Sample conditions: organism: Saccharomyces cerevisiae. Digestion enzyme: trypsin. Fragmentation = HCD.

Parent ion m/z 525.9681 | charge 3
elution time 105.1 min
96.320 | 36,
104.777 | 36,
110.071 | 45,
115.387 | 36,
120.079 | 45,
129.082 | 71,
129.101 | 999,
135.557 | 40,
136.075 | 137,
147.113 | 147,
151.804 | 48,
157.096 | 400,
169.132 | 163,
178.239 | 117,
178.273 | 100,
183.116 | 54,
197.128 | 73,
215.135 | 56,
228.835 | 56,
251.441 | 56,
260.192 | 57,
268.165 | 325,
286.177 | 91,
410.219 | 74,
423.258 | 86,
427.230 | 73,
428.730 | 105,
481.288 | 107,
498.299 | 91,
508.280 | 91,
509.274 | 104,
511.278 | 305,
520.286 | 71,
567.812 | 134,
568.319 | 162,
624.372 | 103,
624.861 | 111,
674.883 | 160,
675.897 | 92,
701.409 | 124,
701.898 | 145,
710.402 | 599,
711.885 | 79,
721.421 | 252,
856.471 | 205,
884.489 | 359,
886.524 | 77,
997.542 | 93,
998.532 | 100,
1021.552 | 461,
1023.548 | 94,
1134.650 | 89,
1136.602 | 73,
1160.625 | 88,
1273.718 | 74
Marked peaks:
- 110.07: immonium H
- 129.10: a2
- 136.08: immonium Y
- 147.11: y1
- 157.10: b2
- 260.19: y2
- 268.17: int ATL-H2O
- 286.18: int ATL
- 423.26: y3
- 511.28: y8++
- 520.29: p-NH3+++
- 567.81: y9++
- 568.32: b11-H2O++
- 624.37: y10++
- 674.88: y11++
- 701.41: y12-H2O++
- 701.90: y12-NH3++
- 710.40: y12++
- 721.42: y6
- 884.49: y7
- 1021.55: y8
- 1134.65: y9
- 1136.60: b11-NH3
Match: GVATLIHYGLQYLK
Confidence: confident, 99%
Formula: C75H118N18O19 | Calculated monoisotopic mass: 1574.8821 Da | Matched intensity: 67% | Bonds covered: 10 of 13 | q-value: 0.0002 | Stretches of unproven order: G1-V2, G9-Q11